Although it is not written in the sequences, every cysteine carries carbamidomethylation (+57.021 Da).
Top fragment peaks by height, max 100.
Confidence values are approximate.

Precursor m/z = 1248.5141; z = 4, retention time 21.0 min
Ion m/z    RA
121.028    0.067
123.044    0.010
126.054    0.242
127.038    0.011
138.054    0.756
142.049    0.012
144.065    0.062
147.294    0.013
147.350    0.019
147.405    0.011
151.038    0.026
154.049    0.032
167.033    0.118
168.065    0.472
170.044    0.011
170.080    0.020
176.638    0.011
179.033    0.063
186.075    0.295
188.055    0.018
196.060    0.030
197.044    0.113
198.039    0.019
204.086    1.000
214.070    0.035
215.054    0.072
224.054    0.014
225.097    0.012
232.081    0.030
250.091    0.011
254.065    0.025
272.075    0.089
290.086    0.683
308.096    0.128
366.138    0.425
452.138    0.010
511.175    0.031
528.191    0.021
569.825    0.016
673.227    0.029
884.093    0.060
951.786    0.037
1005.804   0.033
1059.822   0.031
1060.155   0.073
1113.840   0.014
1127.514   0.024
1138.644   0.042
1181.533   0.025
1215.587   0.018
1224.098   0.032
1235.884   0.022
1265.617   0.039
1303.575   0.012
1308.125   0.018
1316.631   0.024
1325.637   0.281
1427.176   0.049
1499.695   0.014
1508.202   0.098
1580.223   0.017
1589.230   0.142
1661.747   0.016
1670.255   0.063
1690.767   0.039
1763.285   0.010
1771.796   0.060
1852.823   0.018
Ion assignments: nothing assigned
Proposed peptides: none found
Neutral mass: 4990.027 Da

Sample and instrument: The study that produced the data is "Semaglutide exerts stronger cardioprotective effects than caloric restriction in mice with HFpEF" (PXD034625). In terms of species, the sample is from Mus musculus. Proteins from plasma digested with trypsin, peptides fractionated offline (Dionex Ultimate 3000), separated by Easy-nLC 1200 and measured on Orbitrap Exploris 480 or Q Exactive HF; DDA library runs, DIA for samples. Sample conditions: material: blood plasma. enzyme=trypsin. Ion dissociation was performed by HCD.